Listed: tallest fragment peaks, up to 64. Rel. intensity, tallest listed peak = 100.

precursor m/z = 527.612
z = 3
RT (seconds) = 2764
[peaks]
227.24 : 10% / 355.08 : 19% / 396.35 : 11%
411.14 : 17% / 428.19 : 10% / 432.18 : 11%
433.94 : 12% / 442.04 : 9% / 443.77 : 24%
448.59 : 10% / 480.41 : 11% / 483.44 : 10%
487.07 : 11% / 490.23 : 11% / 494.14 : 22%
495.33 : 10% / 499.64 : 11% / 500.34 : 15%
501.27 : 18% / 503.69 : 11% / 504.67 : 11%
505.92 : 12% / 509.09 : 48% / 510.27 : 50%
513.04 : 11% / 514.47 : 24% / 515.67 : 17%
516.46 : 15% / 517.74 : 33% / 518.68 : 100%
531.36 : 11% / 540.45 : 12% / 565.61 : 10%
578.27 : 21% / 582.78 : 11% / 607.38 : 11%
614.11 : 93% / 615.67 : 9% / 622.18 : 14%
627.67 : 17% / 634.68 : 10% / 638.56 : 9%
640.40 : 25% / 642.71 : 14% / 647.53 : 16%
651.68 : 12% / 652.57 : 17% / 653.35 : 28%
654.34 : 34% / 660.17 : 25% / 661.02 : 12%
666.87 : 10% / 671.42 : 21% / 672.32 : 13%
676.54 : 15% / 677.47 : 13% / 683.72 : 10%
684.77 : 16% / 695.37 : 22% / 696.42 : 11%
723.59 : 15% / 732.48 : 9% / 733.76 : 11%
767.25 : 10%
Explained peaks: y3 at 432.18 | y4 at 531.36 | y5 at 660.17 | y7++ at 443.77 | y8++ at 501.27 | y10++ at 614.11 | y11++ at 671.42 | b3 at 355.08 | y5 iso1 at 661.02
Best hit: [Gln->pyro-Glu]-QKDPQDILEVKER, confident, 99%
Modified residues: cyclisation to pyroglutamate on the N-terminus; Elemental formula: C68H113N19O24; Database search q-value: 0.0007; Protein's organism: Homo sapiens

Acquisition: Biological source: Homo sapiens. Digestion was done with trypsin. Mass spectrometer LTQ Orbitrap Velos, fragmentation CID. Fragments were measured at unit resolution, so match them within 0.5 m/z.